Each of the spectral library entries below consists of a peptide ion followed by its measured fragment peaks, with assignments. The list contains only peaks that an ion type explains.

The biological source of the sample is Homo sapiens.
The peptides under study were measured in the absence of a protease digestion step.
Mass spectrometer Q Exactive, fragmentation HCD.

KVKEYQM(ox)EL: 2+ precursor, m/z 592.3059
132.102 227 y1
136.075 436 immonium Y
228.171 208 b2
243.134 765 y2-H2O
261.144 145 y2
408.180 302 y3
462.239 174 b7++
467.298 144 b4-H2O
518.244 186 b8-NH3++
526.757 515 b8++
560.306 999 p-CH4SO++
583.298 179 p-H2O++
583.791 307 p-NH3++
648.376 160 b5
776.430 402 b6
859.467 239 b7-CH4SO
892.439 219 y7-CH4SO
923.466 291 b7
956.439 414 y7
991.508 138 y8-CH4SO
1052.505 152 b8
1055.507 215 y8
ID confidence: very high

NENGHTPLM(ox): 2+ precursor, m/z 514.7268
110.071 143 immonium H
166.053 999 y1
216.098 298 a2
226.082 123 b2-H2O
244.093 156 b2
279.137 86 y2
376.189 247 y3
410.178 162 internal NGHT
477.237 79 y4
552.215 56 b5
653.259 104 b6
671.316 61 y6
767.349 59 y7-H2O
785.360 149 y7
835.401 49 a8
846.377 61 b8-NH3
863.400 114 b8
ID confidence: very high

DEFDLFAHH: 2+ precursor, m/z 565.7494
120.081 779 immonium F
156.077 386 y1
217.082 948 a2
245.077 999 b2
263.103 126 internal FD
275.125 198 y2-H2O
293.136 180 y2
356.172 96 internal FAH
364.173 160 y3
376.187 283 internal FDL
443.714 74 y7++
507.172 97 b4
511.242 291 y4
624.326 252 y5
739.352 385 y6
886.421 350 y7
ID confidence: very high

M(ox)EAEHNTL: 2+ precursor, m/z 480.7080
110.071 861 immonium H
132.102 542 y1
233.150 345 y2
249.090 648 a2
277.085 324 b2
347.193 999 y3
348.124 219 b3
364.637 495 b6++
415.162 285 b7++
448.709 678 p-CH4SO++
452.190 214 internal AEHN
484.251 252 y4
667.307 225 y6-NH3
684.329 407 y6
ID confidence: very high